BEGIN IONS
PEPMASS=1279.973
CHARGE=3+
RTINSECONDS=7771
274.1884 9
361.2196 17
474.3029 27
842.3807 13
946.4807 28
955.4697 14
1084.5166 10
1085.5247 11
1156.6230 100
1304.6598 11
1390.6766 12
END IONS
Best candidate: ELNVEAEGIEIGPAPVEAVNSSELSM(+15.99)PIEDLDLSVR, probability 0.90
Monoisotopic mass: 3836.8877 Da; Intensity explained: 96%; Bonds covered: 9 of 35; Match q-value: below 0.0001; Neutral mass: 3836.897 Da
Assignments:
y2 274.1884
y3 361.2196
y4 474.3029
b8 842.3807
y8 946.4807
b9 955.4697
b10 1084.5166
b10 13C 1085.5247
y10 1156.6230
y12 1390.6766

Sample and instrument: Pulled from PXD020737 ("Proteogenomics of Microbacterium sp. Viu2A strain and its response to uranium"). The sample is from Microbacterium sp. The sample: strain: Viu2A. Proteolysis was carried out with trypsin. Mass spectrometer: Q Exactive HF.